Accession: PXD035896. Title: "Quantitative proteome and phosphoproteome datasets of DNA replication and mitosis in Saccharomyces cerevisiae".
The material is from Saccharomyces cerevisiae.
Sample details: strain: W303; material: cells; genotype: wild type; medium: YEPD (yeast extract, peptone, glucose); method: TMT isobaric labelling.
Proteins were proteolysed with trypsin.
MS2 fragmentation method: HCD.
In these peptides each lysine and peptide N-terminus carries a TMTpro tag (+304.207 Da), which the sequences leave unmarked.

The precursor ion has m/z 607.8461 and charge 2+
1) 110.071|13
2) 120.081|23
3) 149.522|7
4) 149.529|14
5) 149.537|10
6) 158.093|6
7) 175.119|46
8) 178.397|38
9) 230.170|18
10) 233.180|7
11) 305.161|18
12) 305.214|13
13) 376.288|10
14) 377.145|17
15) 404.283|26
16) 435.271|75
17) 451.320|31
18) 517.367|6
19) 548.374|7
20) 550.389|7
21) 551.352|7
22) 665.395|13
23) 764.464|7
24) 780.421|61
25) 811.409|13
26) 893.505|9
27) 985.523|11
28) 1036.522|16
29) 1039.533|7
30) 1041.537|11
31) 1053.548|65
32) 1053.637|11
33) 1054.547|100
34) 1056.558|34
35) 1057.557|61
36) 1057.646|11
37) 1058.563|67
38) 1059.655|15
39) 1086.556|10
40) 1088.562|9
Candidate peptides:
1) VFNDIFR [99%]
Chemical formula: C51[13C]7H88N12[15N]2O14; Calculated mass: 1213.6780 Da; Bond coverage: 6 of 6; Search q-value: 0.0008; Neutral mass: 1213.678 Da; Residues the ladder does not order: none
Interpreted peaks: immonium F (120.081) | y_1-NH3 (158.093) | y_1 (175.119) | y_2-NH3 (305.161) | cleaved tag (305.214) | a_1 (376.288) | int. FND (377.145) | b_1 (404.283) | y_3 (435.271) | b_2 (551.352) | b_3 (665.395) | b_4 (780.421) | y_6 (811.409) | b_5 (893.505)